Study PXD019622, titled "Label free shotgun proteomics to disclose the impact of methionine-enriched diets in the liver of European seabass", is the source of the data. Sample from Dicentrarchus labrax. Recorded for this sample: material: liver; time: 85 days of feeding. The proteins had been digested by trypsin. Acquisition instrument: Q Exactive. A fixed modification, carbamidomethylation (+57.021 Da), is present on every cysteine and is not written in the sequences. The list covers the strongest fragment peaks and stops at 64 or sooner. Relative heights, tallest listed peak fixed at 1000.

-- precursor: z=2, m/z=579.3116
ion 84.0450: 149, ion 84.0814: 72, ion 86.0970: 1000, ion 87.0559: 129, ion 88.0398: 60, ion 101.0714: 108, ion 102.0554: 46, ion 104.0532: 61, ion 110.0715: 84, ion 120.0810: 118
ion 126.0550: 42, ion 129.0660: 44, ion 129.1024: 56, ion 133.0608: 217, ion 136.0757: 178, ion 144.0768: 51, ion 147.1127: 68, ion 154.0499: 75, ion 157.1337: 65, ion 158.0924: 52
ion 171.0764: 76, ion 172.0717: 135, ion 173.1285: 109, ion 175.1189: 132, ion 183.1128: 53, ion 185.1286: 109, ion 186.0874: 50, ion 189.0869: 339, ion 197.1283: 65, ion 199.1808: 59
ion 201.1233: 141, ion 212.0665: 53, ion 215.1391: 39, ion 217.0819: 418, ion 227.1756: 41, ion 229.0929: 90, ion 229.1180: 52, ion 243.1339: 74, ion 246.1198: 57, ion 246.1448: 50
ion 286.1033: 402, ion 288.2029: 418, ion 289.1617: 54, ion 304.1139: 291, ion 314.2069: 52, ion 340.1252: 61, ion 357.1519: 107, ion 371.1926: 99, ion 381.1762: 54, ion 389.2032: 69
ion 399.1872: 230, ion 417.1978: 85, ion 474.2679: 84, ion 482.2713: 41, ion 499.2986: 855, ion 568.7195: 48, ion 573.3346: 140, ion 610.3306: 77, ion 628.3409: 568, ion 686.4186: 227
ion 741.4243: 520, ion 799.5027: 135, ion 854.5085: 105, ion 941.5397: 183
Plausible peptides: {"SESLIEPLGGR": "confident"}
PTMs: none; Elemental formula: C49H84N14O18; Mass error: -0.1 ppm; Bonds covered: 7 of 10; Source protein: Ubiquinol-cytochrome c reductase core protein 2a (LOC127356605, A0A8C4GW69); Position in protein: 21-31; Species: Dicentrarchus labrax
Matched peaks:
ion 84.0450: 149 [immonium E-18], ion 84.0814: 72 [?], ion 86.0970: 1000 [immonium L/I], ion 87.0559: 129 [?], ion 88.0398: 60 [?], ion 101.0714: 108 [?], ion 102.0554: 46 [immonium E], ion 104.0532: 61 [?], ion 110.0715: 84 [?], ion 120.0810: 118 [?]
ion 126.0550: 42 [?], ion 129.0660: 44 [?], ion 129.1024: 56 [?], ion 133.0608: 217 [?], ion 136.0757: 178 [?], ion 144.0768: 51 [?], ion 147.1127: 68 [?], ion 154.0499: 75 [?], ion 157.1337: 65 [?], ion 158.0924: 52 [y1-17]
ion 171.0764: 76 [?], ion 172.0717: 135 [?], ion 173.1285: 109 [internal SL-28], ion 175.1189: 132 [y1], ion 183.1128: 53 [internal SL-18], ion 185.1286: 109 [?], ion 186.0874: 50 [?], ion 189.0869: 339 [a2], ion 197.1283: 65 [?], ion 199.1808: 59 [internal LI-28]
ion 201.1233: 141 [internal SL], ion 212.0665: 53 [?], ion 215.1391: 39 [internal IE-28], ion 217.0819: 418 [b2], ion 227.1756: 41 [internal LI], ion 229.0929: 90 [?], ion 229.1180: 52 [?], ion 243.1339: 74 [internal IE], ion 246.1198: 57 [?], ion 246.1448: 50 [?]
ion 286.1033: 402 [b3-18], ion 288.2029: 418 [?], ion 289.1617: 54 [y3], ion 304.1139: 291 [b3], ion 314.2069: 52 [internal SLI], ion 340.1252: 61 [?], ion 357.1519: 107 [?], ion 371.1926: 99 [?], ion 381.1762: 54 [?], ion 389.2032: 69 [a4]
ion 399.1872: 230 [b4-18], ion 417.1978: 85 [b4], ion 474.2679: 84 [?], ion 482.2713: 41 [y5-17], ion 499.2986: 855 [y5], ion 568.7195: 48 [?], ion 573.3346: 140 [?], ion 610.3306: 77 [y6-18], ion 628.3409: 568 [y6], ion 686.4186: 227 [?]
ion 741.4243: 520 [y7], ion 799.5027: 135 [?], ion 854.5085: 105 [y8], ion 941.5397: 183 [y9]
Probably mixed in: NGGQILVADLR, charge 2, m/z 578.33; its peaks: b2 172.0717, b3 229.0929, y2 288.2029, b4 357.1519, y4 474.2679, y5 573.3346, y6 686.4186, y7 799.5027